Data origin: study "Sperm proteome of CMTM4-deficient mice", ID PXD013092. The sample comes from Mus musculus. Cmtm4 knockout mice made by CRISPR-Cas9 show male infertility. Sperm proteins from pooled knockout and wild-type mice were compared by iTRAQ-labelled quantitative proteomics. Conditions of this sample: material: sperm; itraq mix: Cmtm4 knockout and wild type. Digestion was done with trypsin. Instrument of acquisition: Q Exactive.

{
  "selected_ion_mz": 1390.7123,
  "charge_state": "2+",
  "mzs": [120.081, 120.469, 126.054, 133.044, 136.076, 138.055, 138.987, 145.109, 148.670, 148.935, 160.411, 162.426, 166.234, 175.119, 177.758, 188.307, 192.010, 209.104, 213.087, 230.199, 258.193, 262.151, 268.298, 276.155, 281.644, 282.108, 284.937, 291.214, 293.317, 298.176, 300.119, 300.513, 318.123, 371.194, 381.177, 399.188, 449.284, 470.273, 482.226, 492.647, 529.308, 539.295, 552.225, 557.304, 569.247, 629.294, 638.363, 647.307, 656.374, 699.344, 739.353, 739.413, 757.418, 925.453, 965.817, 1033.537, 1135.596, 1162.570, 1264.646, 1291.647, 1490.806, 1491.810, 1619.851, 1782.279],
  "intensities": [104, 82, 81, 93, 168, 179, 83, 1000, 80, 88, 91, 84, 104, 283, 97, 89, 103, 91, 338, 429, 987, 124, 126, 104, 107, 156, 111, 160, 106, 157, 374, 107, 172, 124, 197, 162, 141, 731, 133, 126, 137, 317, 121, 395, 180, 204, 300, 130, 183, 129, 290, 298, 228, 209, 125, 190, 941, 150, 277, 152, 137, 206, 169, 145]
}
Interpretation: [iTRAQ4plex]-LPDSVTFEEGALIEPLSVGIYAC[Carbamidomethyl]R [0.99]
Theoretical neutral mass: 2779.4224 Da
Precursor error: -4.4 ppm
Protein match: Sorbitol dehydrogenase (Sord, Q64442)
Residues: 143-166
Species: Mus musculus
Neutral mass: 2779.410 Da
Assignments: {"imm F": 120.081, "imm C(cam)": 133.044, "imm Y": 136.076, "intact tag": 145.109, "y1": 175.119, "internal PD": 213.087, "a1": 230.199, "b1": 258.193, "internal PDS-H2O": 282.108, "internal PLS": 298.176, "internal PDS": 300.119, "y2-NH3": 318.123, "internal EGAL": 371.194, "internal PDSV": 399.188, "b3": 470.273, "a4": 529.308, "b4-H2O": 539.295, "y4-NH3": 552.225, "b4": 557.304, "y4": 569.247, "b5-H2O": 638.363, "internal PDSVTF": 647.307, "b5": 656.374, "y6": 739.353, "b6-H2O": 739.413, "b6": 757.418, "y8": 925.453, "b8": 1033.537, "y10": 1135.596, "b9": 1162.570, "y11": 1264.646, "y13": 1490.806, "y13+i": 1491.810}